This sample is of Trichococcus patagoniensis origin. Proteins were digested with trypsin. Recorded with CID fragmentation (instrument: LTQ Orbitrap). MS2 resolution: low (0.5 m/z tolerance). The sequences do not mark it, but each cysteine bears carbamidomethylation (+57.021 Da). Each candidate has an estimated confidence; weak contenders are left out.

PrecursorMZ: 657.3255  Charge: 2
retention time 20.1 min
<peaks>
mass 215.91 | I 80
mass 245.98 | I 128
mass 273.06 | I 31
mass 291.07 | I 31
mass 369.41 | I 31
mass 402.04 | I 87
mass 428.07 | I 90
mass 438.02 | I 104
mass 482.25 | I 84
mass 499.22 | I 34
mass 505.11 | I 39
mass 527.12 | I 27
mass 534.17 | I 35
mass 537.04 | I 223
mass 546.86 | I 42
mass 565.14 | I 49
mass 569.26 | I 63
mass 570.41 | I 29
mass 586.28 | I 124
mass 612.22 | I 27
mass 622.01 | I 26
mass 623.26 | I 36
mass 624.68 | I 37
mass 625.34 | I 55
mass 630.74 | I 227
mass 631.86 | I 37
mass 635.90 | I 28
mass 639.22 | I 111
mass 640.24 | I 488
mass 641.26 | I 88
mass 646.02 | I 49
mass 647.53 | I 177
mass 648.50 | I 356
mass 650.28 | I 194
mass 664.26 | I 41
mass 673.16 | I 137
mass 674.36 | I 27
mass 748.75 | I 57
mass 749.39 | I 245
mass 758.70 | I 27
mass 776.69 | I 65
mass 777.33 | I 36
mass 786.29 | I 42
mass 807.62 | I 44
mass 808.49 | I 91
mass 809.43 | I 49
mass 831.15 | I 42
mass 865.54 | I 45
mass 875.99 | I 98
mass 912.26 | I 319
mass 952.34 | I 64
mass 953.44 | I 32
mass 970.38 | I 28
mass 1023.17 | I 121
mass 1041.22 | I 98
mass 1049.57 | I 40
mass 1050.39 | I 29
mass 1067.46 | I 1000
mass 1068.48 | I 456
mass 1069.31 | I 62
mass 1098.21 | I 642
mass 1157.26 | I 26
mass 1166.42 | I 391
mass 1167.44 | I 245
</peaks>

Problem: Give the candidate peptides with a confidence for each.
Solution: SQGEYVIVM[Oxidation]GSK - confident

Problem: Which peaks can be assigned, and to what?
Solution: y10 = 1098.21 | parent-H2O++ = 648.50 | y8 = 912.26 | y7 = 749.39 | y5 = 537.04 | y6 = 650.28 | b9 = 1023.17 | y4 = 438.02 | y9 = 1041.22 | b4 = 402.04 | b6-H2O = 646.02 | b5 = 565.14 | b5-H2O = 546.86 | b6 = 664.26 | b7 = 777.33 | y3 = 291.07